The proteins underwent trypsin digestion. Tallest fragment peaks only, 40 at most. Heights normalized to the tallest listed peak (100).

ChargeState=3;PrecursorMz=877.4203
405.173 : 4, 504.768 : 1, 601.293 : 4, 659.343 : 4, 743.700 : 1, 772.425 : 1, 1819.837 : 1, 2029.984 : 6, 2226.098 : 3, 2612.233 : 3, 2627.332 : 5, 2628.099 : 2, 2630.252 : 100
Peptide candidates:
  GPYSPVPLGDYMSGSNHVLPTGGTAR (prob. 0.60)
Interpreted peaks:
405.17,b4
601.29,b6
659.34,y7
772.43,y8
1819.84,y18
2029.98,y20
2226.10,y22
2630.25,p